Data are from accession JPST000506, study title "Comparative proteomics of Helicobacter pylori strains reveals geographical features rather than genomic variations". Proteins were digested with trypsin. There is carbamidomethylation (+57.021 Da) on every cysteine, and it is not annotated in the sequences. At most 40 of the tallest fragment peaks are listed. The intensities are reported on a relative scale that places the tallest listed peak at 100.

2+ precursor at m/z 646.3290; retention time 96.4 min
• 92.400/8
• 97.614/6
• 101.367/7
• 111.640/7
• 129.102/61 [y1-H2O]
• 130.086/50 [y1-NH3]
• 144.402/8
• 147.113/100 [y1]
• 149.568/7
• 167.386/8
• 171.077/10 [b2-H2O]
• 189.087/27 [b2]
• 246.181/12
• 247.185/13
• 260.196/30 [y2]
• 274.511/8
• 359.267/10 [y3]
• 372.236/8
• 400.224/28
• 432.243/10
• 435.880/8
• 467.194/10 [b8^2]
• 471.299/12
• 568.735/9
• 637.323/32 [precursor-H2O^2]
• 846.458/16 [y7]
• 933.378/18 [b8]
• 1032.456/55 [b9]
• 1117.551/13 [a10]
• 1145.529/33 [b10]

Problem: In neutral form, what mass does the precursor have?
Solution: (m/z − 1.00728) × 2 = 1290.643 Da.

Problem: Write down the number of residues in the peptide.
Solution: Peptide length = 11 residues.

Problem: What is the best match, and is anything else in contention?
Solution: STEQSERDVIK
Confidence: 0.98
Alternatives: -

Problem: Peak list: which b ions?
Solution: b2, b8, b9 and b10.

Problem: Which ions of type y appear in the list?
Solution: y1, y2, y3 and y7.

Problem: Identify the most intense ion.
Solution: The signal at m/z 147.113 corresponds to y1, namely the last residue (K), charge 1+.

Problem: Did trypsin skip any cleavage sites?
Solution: Missed after R7; count 1.